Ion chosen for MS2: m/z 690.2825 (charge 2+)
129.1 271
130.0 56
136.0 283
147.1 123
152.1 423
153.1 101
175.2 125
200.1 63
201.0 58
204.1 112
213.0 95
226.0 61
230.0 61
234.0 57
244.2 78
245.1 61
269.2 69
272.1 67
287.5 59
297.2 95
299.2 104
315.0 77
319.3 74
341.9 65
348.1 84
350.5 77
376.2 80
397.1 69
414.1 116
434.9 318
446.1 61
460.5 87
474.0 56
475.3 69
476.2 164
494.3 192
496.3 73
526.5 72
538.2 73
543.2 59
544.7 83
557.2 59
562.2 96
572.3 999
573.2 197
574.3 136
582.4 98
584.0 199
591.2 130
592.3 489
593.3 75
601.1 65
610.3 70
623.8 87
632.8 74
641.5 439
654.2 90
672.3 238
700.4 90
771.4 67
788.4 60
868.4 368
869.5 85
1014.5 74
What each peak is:
175.2  y_1
213.0  b_2-NH3
230.0  b_2
299.2  b_3-H3PO4
397.1  b_3
414.1  b_4-H3PO4
434.9  y_8 2+
475.3  y_4
494.3  b_4-H2O
572.3  y_5
573.2  y_5 13C
582.4  b_6-H3PO4
584.0  y_11-H3PO4 2+
591.2  b_5-H2O
592.3  b_5-NH3
593.3  b_5-NH3 13C
632.8  y_11 2+
641.5  precursor-H3PO4 2+
700.4  y_6
771.4  y_7
868.4  y_8
869.5  y_8 13C
Candidates:
1) DNS(ph)DPAKPGNER - 99%
Elemental formula: C51H83N18O25P
Calculated monoisotopic mass: 1378.5514 Da
Explained intensity: 52%
Backbone bonds with an ion: 9 of 11
Protein match: Hepatoma-derived growth factor-related protein 2 (Hdgfl2, Q3UMU9)
Protein positions: 638-649
Protein's organism: Mus musculus
Observed mass: 1378.550 Da

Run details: The biological material was derived from Mus musculus. The mass spectrometer used for acquisition was Orbitrap Fusion Lumos. Fragment tolerance: 0.5 m/z.